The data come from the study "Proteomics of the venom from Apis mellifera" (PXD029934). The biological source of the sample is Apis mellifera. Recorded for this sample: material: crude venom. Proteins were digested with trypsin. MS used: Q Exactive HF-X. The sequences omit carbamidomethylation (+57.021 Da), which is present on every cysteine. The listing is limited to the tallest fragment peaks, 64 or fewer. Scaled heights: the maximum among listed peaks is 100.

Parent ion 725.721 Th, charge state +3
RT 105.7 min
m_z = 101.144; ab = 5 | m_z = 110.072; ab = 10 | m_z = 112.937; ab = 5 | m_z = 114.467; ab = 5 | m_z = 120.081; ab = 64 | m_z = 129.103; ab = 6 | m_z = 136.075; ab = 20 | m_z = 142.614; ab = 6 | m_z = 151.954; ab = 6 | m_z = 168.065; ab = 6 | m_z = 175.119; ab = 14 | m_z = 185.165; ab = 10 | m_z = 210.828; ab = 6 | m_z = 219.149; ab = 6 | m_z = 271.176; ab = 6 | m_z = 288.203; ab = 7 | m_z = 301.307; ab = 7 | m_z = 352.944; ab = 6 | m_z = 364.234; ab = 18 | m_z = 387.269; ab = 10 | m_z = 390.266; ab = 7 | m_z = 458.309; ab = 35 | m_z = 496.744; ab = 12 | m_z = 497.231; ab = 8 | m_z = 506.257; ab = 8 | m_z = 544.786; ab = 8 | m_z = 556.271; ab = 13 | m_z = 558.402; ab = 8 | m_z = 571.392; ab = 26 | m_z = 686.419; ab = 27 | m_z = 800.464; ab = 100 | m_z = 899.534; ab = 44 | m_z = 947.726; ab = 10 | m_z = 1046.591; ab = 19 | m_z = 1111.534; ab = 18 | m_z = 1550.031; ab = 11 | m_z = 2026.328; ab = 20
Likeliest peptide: LIHPDYSTTTFVNDIAVLR, 99%
Mods: none; Molecular formula: C99H155N25O30; Share of listed intensity explained: 72%; Residues the ladder does not order: L1-H3, P4-T10
Peaks accounted for: 110.072 (imm. H), 120.081 (imm. F), 136.075 (imm. Y), 175.119 (y1), 271.176 (y2-NH3), 288.203 (y2), 364.234 (b3), 387.269 (y3), 458.309 (y4), 556.271 (b10-H2O++), 571.392 (y5), 686.419 (y6), 800.464 (y7), 899.534 (y8), 1046.591 (y9), 1111.534 (b10-H2O)